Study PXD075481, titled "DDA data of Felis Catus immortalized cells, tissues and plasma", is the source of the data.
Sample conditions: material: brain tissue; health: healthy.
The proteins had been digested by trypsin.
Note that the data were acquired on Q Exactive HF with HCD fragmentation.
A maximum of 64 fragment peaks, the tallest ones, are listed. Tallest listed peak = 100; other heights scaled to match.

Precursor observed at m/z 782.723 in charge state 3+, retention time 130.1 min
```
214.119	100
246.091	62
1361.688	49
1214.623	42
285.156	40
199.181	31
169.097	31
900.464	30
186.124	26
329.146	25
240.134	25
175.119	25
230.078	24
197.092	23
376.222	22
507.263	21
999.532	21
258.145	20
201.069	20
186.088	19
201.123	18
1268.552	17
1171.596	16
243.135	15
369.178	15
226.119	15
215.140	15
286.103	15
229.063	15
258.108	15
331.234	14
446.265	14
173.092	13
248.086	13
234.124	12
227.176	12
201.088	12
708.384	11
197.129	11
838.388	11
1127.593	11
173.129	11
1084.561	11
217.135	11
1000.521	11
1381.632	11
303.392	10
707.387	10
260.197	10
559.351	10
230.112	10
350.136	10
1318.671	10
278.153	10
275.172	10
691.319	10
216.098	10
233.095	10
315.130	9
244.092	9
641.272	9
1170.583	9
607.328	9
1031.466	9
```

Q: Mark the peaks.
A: y(2) +LK 260.197, y(3) +A 331.234, y(4) +D 446.265, y(5) +L 559.351, y(8) +CTH 900.464, y(9) +V 999.532, y(10) +Q 1127.593, y(11) +S 1214.623, y(12) +F 1361.688, b(2) +VN 214.119, b(3) +A 285.156, b(2)-NH3 197.092, a(2) 186.124, internal AEG 258.108, internal NAE 315.130, internal VDN 329.146

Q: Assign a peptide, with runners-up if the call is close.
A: VNAEGSVDNVFSQVCTHLDALK
P(correct): 0.99

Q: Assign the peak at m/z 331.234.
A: m/z 331.234 corresponds to y(3), i.e. the last 3 residues (ALK), charge 1+.

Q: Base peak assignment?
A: Ion b(2) is the peak at m/z 214.119: the first 2 residues (VN), charge 1+.

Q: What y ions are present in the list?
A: y2, y3, y4, y5, y8, y9, y10, y11 and y12.